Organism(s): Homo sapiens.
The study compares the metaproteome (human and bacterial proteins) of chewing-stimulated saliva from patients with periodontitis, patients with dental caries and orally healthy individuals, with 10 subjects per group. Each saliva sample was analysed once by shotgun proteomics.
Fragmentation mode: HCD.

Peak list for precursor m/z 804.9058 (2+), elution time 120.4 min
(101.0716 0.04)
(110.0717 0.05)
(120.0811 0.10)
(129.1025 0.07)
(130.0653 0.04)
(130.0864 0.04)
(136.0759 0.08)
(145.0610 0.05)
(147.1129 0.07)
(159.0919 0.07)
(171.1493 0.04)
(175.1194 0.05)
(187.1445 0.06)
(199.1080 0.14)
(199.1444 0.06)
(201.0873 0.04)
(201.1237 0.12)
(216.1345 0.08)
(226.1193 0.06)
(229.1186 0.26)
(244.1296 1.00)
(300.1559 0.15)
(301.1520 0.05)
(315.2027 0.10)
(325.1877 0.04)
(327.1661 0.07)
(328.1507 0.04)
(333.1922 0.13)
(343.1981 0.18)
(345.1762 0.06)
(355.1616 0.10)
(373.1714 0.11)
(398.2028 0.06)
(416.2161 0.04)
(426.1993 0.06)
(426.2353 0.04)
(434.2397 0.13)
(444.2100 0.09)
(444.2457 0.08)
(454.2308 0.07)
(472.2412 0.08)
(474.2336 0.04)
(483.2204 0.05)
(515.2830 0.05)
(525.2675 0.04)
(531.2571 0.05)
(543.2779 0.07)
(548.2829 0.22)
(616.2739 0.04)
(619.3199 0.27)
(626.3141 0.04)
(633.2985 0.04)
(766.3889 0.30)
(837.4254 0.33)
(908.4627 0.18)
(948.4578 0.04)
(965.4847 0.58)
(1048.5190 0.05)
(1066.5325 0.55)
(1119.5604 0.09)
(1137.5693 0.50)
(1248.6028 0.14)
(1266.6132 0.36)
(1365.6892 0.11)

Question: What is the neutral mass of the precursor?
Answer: First m/z − 1.00728, then × 2: 1607.797 Da.

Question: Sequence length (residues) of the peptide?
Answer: The peptide has 16 residues.

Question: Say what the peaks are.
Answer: 120.0811 [immonium F]; 129.1025 [y(1)-18]; 130.0864 [y(1)-17]; 145.0610 [b(2)]; 147.1129 [y(1)]; 159.0919 [immonium W]; 171.1493 [int. VV-28]; 199.1444 [int. VV]; 201.0873 [int. EA]; 201.1237 [int. VE-28]; 216.1345 [a(3)]; 226.1193 [b(3)-18]; 229.1186 [int. VE]; 244.1296 [b(3)]; 300.1559 [int. VEA]; 301.1520 [int. ATGA]; 315.2027 [a(4)]; 325.1877 [b(4)-18]; 333.1922 [y(2)]; 343.1981 [b(4)]; 434.2397 [y(3)]; 444.2457 [a(5)]; 454.2308 [b(5)-18]; 472.2412 [b(5)]; 515.2830 [a(6)]; 525.2675 [b(6)-18]; 531.2571 [y(4)-17]; 543.2779 [b(6)]; 548.2829 [y(4)]; 619.3199 [y(5)]; 626.3141 [b(7)-18]; 766.3889 [y(6)]; 837.4254 [y(7)]; 908.4627 [y(8)]; 948.4578 [y(9)-17]; 965.4847 [y(9)]; 1048.5190 [y(10)-18]; 1066.5325 [y(10)]; 1119.5604 [y(11)-18]; 1137.5693 [y(11)]; 1248.6028 [y(12)-18]; 1266.6132 [y(12)]; 1365.6892 [y(13)]

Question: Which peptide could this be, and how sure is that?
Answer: SGVVEATGAAFANTWK
Confidence: 0.99